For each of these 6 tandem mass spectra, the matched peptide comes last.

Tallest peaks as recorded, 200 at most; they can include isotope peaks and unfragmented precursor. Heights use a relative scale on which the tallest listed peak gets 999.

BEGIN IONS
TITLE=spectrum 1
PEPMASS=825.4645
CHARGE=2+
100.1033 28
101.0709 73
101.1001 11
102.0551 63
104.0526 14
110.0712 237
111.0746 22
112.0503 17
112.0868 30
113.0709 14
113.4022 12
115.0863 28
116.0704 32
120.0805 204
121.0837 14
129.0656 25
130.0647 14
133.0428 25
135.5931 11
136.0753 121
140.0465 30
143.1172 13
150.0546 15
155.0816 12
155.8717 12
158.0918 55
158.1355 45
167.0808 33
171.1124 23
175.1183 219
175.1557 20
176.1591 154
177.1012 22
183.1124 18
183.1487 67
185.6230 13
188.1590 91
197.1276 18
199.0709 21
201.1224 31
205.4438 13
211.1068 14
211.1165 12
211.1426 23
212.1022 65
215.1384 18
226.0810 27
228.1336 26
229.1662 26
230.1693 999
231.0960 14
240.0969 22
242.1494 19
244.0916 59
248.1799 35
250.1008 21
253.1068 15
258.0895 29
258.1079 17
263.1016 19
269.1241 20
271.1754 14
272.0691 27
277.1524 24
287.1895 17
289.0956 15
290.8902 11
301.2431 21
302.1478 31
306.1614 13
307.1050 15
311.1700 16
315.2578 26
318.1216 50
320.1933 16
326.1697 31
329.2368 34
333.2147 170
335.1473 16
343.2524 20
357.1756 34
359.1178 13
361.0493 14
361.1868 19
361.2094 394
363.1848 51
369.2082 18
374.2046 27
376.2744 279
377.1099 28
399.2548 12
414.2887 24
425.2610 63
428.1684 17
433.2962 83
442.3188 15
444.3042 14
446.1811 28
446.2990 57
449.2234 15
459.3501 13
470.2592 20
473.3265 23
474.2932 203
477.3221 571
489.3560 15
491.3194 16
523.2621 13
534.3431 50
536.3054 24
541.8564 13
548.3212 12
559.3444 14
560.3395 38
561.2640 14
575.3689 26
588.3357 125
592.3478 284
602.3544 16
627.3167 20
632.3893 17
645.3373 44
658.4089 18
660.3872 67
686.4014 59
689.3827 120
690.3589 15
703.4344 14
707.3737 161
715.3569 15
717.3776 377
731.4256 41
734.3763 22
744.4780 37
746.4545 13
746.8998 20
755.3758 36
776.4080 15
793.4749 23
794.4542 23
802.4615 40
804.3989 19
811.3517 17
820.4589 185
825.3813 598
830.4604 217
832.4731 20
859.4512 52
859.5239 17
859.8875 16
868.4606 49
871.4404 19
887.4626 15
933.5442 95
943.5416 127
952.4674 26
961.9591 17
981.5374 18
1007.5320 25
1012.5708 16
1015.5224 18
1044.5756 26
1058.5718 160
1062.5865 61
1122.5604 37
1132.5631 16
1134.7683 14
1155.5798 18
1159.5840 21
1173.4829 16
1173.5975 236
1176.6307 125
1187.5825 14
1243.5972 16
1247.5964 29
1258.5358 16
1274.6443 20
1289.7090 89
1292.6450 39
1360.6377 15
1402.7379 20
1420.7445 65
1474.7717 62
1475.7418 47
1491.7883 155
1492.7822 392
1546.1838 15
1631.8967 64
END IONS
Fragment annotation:
mz,ion
376.27,y1+ +K[+229.1629]
477.32,y2+ +T
592.35,y3+ +D
707.37,y4+ +D
820.46,y5+ +L
933.54,y6+ +I
1062.59,y7+ +E
1176.63,y8+ +N
1289.71,y9+ +L
361.21,b1+ +[+229.1629]-M
474.29,b2+ +L
588.34,b3+ +N
717.38,b4+ +E
830.46,b5+ +I
943.54,b6+ +L
1058.57,b7+ +D
1173.60,b8+ +D
1274.64,b9+ +T
1044.58,y7-H2O+
1155.58,b8-H2O+
333.21,a1+
446.30,a2+
560.34,a3+
689.38,a4+
802.46,a5+
226.08,int NE-H2O
228.13,int LN
244.09,int NE
357.18,int LNE
470.26,int LNEI
102.06,immonium E
104.05,immonium M
230.17,tag ion
Ranked matches:
1. [+229.1629]-MLNEILDDTK[+229.1629], 99%

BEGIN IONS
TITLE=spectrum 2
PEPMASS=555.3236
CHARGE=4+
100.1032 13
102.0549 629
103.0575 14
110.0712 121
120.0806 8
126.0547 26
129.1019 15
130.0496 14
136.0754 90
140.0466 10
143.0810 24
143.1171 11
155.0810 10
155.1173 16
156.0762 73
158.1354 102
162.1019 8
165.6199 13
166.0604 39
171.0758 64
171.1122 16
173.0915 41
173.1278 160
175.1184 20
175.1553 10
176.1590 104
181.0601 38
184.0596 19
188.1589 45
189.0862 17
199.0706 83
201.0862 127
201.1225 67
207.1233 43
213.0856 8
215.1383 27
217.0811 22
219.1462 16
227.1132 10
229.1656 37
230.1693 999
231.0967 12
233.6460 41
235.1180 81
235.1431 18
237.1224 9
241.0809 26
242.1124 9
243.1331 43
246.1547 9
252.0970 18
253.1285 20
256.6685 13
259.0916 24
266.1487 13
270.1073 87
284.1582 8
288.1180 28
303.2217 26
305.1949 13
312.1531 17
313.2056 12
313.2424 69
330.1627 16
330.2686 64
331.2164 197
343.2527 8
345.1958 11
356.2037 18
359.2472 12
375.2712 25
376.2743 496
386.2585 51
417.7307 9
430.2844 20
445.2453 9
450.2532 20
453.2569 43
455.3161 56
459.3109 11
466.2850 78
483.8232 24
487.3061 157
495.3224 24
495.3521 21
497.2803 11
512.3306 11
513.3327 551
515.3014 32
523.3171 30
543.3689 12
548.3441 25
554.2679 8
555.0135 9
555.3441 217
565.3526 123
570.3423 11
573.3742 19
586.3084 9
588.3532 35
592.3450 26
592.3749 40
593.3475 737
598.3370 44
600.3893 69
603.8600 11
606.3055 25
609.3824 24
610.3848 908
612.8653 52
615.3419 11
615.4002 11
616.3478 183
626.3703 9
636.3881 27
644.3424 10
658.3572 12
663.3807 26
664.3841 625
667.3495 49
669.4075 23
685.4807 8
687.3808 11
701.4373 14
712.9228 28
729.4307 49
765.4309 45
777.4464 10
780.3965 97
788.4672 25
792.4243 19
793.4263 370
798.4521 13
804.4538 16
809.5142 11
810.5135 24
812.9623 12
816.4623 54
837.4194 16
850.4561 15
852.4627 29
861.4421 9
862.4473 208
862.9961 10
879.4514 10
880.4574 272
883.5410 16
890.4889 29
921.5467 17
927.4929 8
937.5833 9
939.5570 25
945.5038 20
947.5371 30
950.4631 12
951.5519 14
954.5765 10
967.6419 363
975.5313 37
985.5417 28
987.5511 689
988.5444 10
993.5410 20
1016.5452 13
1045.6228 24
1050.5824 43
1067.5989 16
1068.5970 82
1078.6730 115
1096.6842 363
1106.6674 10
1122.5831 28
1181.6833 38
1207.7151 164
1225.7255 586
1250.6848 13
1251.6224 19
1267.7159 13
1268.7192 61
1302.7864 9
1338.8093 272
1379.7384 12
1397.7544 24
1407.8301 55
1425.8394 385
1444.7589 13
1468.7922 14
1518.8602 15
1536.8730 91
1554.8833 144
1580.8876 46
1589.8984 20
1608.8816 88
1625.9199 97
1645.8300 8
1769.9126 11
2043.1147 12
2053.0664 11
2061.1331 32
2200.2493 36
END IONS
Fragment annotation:
mz,ion
376.27,y1+ +K[+229.1629]
513.33,y2+ +H
610.38,y3+ +P
967.64,y4+ +K[+229.1629]
1096.68,y5+ +E
1225.73,y6+ +E
1338.81,y7+ +L
1425.84,y8+ +S
1554.88,y9+ +E
1625.92,y10+ +A
863.00,y11++ +V
331.22,b1+ +[+229.1629]-T
593.35,b3+ +YV
664.38,b4+ +A
793.43,b5+ +E
880.46,b6+ +S
993.54,b7+ +L
1122.58,b8+ +E
1251.62,b9+ +E
1608.88,b10+ +K[+229.1629]
359.25,y1-NH3+
495.32,y2-H2O+
592.37,y3-H2O+
1078.67,y5-H2O+
1207.72,y6-H2O+
1407.83,y8-H2O+
1536.87,y9-H2O+
804.45,y10-H2O++
862.45,b6-H2O+
975.53,b7-H2O+
303.22,a1+
466.29,a2+
565.35,a3+
636.39,a4+
765.43,a5+
852.46,a6+
1580.89,a10+
143.12,int VA-CO
171.11,int VA
173.09,int AE-CO
173.13,int SL-CO
189.09,int ES-CO
199.07,int ES-H2O
201.09,int AE
201.12,int SL
207.12,int PH-CO
215.14,int LE-CO
217.08,int ES
231.10,int EE-CO
235.12,int PH
241.08,int EE-H2O
243.13,int LE
259.09,int EE
270.11,int AES-H2O
288.12,int AES
312.15,int ESL-H2O
330.16,int ESL
455.32,int K[+229.1629]P
459.31,int EK[+229.1629]-CO
487.31,int EK[+229.1629]
598.34,int EEK[+229.1629]-H2O
616.35,int EEK[+229.1629]
729.43,int LEEK[+229.1629]
102.05,immonium E
110.07,immonium H
136.08,immonium Y
230.17,tag ion
103.06,immonium E isotope
Ranked matches:
1. [+229.1629]-TYVAESLEEK[+229.1629]PHK[+229.1629], 99%

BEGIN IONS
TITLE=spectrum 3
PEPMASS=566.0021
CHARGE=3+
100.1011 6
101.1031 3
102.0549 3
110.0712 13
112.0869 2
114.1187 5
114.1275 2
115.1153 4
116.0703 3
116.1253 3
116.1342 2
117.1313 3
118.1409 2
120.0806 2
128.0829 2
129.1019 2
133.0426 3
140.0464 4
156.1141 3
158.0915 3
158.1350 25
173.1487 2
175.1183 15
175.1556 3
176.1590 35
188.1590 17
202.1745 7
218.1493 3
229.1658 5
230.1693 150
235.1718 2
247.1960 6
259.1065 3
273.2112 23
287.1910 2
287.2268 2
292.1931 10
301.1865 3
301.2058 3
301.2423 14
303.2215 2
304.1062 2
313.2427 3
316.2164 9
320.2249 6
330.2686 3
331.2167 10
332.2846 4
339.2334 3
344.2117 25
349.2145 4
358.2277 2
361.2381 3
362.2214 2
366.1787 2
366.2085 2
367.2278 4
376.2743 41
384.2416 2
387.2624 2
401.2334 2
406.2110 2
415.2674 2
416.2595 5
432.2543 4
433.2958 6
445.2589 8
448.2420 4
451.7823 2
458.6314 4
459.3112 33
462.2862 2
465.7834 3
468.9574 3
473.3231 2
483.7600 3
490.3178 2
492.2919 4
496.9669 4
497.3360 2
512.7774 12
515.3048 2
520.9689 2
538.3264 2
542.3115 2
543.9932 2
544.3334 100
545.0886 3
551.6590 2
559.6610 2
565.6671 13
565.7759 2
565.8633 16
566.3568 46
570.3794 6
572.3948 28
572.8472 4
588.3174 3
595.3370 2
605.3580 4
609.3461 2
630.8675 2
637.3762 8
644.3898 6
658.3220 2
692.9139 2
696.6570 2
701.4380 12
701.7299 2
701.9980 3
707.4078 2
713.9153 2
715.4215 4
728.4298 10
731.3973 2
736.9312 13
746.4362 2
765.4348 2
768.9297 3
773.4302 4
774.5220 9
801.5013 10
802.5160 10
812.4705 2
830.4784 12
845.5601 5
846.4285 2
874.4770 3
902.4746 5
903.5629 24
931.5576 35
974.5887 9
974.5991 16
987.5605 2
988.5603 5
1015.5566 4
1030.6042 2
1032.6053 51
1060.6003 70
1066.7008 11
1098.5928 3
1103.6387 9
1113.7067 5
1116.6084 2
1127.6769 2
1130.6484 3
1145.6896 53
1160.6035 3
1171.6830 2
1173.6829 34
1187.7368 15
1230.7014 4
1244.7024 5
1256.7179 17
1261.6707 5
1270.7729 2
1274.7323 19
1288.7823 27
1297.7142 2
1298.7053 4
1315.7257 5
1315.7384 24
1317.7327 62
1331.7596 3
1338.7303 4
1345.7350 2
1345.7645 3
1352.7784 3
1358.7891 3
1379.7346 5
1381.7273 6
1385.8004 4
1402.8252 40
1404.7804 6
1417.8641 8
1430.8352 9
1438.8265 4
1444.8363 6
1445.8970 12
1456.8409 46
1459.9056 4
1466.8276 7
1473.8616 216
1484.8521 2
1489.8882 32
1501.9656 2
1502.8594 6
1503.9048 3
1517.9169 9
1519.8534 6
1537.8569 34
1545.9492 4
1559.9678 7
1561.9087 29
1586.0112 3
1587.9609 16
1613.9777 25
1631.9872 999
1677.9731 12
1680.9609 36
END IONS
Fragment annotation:
mz,ion
376.27,y1+ +K[+229.1629]
765.43,y4+ +ELM[+15.9949]
1352.78,y7+ +TK[+229.1629]E
344.21,b1+ +[+229.1629]-N
445.26,b2+ +T
802.52,b3+ +K[+229.1629]
931.56,b4+ +E
1060.60,b5+ +E
1173.68,b6+ +L
459.31,y2-CH4SO+
572.39,y3-CH4SO+
701.44,y4-CH4SO+
830.48,y5-CH4SO+
1187.74,y6-CH4SO+
1288.78,y7-CH4SO+
1256.72,b7-CH4SO+
316.22,a1+
774.52,a3+
903.56,a4+
1032.61,a5+
1145.69,a6+
102.05,immonium E
230.17,tag ion
Ranked matches:
1. [+229.1629]-NTK[+229.1629]EELM[+15.9949]K[+229.1629], 90%

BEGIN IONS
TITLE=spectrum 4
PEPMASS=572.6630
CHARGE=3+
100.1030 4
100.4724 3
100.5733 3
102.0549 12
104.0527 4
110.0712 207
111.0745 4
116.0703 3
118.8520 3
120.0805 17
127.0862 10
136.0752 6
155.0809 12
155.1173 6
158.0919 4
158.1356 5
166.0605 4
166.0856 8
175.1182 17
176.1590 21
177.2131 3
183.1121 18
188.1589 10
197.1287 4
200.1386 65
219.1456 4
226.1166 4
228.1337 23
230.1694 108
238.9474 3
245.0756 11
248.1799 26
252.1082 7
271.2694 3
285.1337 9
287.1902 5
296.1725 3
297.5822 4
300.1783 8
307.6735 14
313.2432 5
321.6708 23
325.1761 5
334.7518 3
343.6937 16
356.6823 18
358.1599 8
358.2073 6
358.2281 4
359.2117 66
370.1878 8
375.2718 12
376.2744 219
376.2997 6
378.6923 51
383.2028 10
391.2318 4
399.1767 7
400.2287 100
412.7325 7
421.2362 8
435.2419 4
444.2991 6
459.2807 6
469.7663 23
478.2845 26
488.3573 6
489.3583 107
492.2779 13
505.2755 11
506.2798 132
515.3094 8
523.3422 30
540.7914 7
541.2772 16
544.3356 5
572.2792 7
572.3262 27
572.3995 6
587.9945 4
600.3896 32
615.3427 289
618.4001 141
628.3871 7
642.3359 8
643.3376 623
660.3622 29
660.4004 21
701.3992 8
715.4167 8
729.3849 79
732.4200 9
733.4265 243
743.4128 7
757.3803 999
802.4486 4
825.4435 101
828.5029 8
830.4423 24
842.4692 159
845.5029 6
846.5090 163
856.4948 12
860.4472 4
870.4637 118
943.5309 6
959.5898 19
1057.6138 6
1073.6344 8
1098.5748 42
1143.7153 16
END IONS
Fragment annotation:
mz,ion
376.27,y1+ +K[+229.1629]
489.36,y2+ +I
618.40,y3+ +E
733.43,y4+ +D
846.51,y5+ +L
959.59,y6+ +I
1073.63,y7+ +N
359.21,b1+ +[+229.1629]-E
506.28,b2+ +F
643.34,b3+ +H
757.38,b4+ +N
870.46,b5+ +I
492.28,b6++ +L
1098.57,b7+ +D
600.39,y3-H2O+
715.42,y4-H2O+
828.50,y5-H2O+
370.19,b4-H2O++
541.28,b7-NH3++
478.28,a2+
615.34,a3+
729.38,a4+
842.47,a5+
200.14,int NI-CO
228.13,int NI
245.08,int DE
252.11,int HN
285.13,int FH
358.16,int LDE
399.18,int FHN
102.05,immonium E
110.07,immonium H
120.08,immonium F
230.17,tag ion
111.07,immonium H isotope
Ranked matches:
1. [+229.1629]-EFHNILDEIK[+229.1629], 99%

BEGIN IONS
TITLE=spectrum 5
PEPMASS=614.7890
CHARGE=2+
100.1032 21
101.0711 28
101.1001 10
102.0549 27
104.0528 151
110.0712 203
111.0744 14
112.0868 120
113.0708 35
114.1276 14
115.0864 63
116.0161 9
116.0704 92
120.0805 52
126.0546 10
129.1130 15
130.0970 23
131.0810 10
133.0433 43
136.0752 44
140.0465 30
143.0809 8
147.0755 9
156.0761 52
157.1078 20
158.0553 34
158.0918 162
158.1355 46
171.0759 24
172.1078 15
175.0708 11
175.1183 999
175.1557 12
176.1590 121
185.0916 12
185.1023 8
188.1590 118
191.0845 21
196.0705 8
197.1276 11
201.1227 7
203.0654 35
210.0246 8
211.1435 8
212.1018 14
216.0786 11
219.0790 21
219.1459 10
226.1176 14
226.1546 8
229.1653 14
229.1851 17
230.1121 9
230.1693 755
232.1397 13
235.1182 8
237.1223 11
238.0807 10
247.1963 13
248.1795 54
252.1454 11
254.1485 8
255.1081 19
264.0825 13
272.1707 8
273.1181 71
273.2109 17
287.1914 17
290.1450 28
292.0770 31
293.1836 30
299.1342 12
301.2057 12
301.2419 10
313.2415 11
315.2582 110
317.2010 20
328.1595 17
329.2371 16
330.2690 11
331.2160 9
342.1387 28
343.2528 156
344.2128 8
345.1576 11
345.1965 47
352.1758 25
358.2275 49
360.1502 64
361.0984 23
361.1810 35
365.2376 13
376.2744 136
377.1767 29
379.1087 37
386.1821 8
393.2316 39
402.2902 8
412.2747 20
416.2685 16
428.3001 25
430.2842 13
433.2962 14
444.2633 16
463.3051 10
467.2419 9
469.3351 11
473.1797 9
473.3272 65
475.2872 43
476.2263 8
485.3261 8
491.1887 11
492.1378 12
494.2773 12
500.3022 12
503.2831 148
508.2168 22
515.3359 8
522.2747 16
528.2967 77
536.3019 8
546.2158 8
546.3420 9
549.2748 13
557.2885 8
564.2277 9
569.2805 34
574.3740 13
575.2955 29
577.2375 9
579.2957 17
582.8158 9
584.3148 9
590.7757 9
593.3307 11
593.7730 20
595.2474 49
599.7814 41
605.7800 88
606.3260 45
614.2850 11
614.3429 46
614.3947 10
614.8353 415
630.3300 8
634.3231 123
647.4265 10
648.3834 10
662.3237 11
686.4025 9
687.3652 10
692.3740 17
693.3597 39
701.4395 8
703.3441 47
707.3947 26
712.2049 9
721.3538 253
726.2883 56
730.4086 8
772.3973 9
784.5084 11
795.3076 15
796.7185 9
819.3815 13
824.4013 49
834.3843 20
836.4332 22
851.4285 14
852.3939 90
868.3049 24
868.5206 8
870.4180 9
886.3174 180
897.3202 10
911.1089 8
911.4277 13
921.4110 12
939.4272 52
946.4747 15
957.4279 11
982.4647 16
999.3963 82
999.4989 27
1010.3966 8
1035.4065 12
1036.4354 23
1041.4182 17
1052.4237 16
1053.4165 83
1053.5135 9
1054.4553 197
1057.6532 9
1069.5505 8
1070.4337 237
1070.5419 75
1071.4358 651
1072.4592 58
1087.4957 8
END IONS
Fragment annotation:
mz,ion
175.12,y1+ +R
290.15,y2+ +D
377.18,y3+ +S
508.22,y4+ +M
595.25,y5+ +S
726.29,y6+ +M
886.32,y7+ +C[+57.0215]
343.25,b1+ +[+229.1629]-L
503.28,b2+ +C[+57.0215]
634.32,b3+ +M
721.35,b4+ +S
852.39,b5+ +M
939.43,b6+ +S
1054.46,b7+ +D
157.11,y1-H2O+
158.09,y1-NH3+
273.12,y2-NH3+
360.15,y3-NH3+
491.19,y4-NH3+
577.24,y5-H2O+
868.30,y7-H2O+
703.34,b4-H2O+
834.38,b5-H2O+
921.41,b6-H2O+
1036.44,b7-H2O+
315.26,a1+
475.29,a2+
606.33,a3+
693.36,a4+
824.40,a5+
911.43,a6+
605.78,prec-H2O++
175.07,int SD-CO
191.08,int MS-CO
203.07,int SD
219.08,int MS
264.08,int C[+57.0215]M-CO
292.08,int C[+57.0215]M
361.10,int C[+57.0215]MS-H2O
379.11,int C[+57.0215]MS
104.05,immonium M
112.09,immonium R-NH3
129.11,immonium R
133.04,immonium C(cam)
230.17,tag ion
Ranked matches:
1. [+229.1629]-LC[+57.0215]MSMSDR, 99%

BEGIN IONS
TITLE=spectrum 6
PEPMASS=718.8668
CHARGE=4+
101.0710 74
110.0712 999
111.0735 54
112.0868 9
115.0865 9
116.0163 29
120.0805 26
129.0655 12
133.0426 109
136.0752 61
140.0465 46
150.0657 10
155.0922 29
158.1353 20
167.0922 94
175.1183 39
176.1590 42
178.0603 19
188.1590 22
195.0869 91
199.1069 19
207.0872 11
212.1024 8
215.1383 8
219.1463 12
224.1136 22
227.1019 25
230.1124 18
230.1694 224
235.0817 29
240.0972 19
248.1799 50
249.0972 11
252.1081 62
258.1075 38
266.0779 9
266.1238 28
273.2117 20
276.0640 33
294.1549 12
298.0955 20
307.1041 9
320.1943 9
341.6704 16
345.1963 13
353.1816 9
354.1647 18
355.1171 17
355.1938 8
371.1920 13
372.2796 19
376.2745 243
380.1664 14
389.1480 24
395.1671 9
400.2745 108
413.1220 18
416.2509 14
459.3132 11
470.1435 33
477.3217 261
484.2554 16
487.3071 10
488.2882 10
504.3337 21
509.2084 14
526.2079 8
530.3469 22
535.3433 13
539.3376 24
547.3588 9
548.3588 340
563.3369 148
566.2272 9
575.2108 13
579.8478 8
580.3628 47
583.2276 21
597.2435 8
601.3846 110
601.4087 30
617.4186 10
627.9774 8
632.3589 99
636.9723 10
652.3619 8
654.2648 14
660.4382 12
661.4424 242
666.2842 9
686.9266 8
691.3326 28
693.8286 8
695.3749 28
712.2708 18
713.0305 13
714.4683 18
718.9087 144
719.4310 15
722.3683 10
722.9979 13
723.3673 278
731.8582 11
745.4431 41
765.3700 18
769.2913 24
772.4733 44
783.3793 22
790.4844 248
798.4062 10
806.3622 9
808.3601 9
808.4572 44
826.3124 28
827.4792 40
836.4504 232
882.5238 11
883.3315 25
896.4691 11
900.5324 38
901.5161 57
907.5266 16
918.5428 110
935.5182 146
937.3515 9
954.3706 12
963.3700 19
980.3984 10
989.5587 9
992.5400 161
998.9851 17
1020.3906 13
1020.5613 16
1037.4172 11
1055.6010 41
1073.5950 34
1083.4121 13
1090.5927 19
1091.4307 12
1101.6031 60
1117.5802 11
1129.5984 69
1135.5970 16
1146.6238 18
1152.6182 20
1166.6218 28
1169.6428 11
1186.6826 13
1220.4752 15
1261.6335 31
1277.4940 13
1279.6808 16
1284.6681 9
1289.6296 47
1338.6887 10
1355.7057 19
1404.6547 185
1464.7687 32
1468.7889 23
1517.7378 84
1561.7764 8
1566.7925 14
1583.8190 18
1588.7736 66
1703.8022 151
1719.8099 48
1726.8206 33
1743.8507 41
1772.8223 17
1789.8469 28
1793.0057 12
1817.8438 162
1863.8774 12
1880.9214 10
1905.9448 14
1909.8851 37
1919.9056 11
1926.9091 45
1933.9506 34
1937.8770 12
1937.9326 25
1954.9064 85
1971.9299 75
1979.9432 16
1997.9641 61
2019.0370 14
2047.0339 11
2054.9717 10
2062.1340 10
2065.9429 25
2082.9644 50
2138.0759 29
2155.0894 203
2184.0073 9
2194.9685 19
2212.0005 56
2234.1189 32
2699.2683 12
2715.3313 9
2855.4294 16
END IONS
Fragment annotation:
mz,ion
376.27,y1+ +K[+229.1629]
477.32,y2+ +T
548.36,y3+ +A
661.44,y4+ +L
790.48,y5+ +E
918.54,y6+ +Q
1055.60,y7+ +H
1169.64,y8+ +N
1284.67,y9+ +D
1355.71,y10+ +A
1468.79,y11+ +L
1583.82,y12+ +D
1743.85,y13+ +C[+57.0215]
1880.92,y14+ +H
1937.93,y15+ +G
400.27,b2+ +[+229.1629]-AV
563.34,b3+ +Y
723.37,b4+ +C[+57.0215]
836.45,b5+ +L
935.52,b6+ +V
992.54,b7+ +G
1129.60,b8+ +H
1289.63,b9+ +C[+57.0215]
1404.65,b10+ +D
1517.74,b11+ +L
1588.77,b12+ +A
1703.80,b13+ +D
1817.84,b14+ +N
1954.91,b15+ +H
2082.96,b16+ +Q
2212.00,b17+ +E
459.31,y2-H2O+
530.35,y3-H2O+
772.47,y5-H2O+
900.53,y6-H2O+
901.52,y6-NH3+
1152.62,y8-NH3+
1338.69,y10-NH3+
1566.79,y12-NH3+
1726.82,y13-NH3+
1863.88,y14-NH3+
1919.91,y15-H2O+
693.83,b10-H2O++
1937.88,b15-NH3+
2065.94,b16-NH3+
2194.97,b17-NH3+
273.21,a1+
372.28,a2+
535.34,a3+
695.37,a4+
808.46,a5+
907.53,a6+
1101.60,a8+
1261.63,a9+
1789.85,a14+
1926.91,a15+
2054.97,a16+
2184.01,a17+
167.09,int GH-CO
195.09,int GH
224.11,int NH-CO
230.11,int QE-CO
240.10,int QE-H2O
252.11,int NH
258.11,int QE
266.12,int HQ
276.06,int C[+57.0215]D
294.15,int VGH
298.10,int HC[+57.0215]
353.18,int QEL-H2O
355.12,int GHC[+57.0215]
371.19,int QEL
380.17,int NHQ
389.15,int C[+57.0215]DL
395.17,int HQE
413.12,int HC[+57.0215]D
470.14,int GHC[+57.0215]D
509.21,int NHQE
526.21,int HC[+57.0215]DL
101.07,immonium Q
110.07,immonium H
133.04,immonium C(cam)
136.08,immonium Y
230.17,tag ion
111.07,immonium H isotope
Ranked matches:
1. [+229.1629]-AVYC[+57.0215]LVGHC[+57.0215]DLADNHQELATK[+229.1629], 99%

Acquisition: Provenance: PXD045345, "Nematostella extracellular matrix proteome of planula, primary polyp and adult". The biological source of the sample is Nematostella vectensis. Proteins were proteolysed with trypsin. The spectra were recorded on Q Exactive.